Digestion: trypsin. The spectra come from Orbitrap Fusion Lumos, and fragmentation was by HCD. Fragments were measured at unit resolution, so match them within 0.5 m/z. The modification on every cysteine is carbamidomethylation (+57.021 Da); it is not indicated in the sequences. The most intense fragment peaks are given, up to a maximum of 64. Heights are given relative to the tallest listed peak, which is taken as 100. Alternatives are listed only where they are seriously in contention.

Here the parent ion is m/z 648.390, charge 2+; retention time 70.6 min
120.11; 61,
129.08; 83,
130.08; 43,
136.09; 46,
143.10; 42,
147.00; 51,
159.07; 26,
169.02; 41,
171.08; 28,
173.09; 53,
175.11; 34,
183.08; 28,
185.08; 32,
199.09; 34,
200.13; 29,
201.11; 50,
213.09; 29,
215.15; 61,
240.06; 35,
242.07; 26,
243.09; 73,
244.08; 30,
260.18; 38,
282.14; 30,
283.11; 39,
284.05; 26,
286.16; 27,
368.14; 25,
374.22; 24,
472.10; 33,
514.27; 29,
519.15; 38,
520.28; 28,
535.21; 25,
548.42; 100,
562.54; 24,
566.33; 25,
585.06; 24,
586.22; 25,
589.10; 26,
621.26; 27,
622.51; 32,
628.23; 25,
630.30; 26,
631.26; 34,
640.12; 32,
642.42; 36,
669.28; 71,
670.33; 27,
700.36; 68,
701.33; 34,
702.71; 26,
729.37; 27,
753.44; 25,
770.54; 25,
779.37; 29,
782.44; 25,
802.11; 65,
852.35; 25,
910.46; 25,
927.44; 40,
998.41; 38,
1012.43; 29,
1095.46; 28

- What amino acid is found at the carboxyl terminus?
  K = lysine.

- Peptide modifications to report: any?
  Nope.

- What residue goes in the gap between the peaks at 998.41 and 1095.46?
  Gap: 97.05 | Match: proline (P) | Residue mass: 97.05

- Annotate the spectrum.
  y1 (147.00); y2 (260.18); y3 (374.22); y5 (586.22); y7 (700.36); y9 (927.44); y10 (998.41); y11 (1095.46); y11 2+ (548.42); b2 (201.11); y1-H2O (129.08); y2-H2O (242.07); y9-NH3 (910.46); b2-H2O (183.08); a2 (173.09); prec-NH3 2+ (640.12); y7 M+1 (701.33)

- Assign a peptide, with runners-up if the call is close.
  SLPANIGGLVNLK - confident, 99%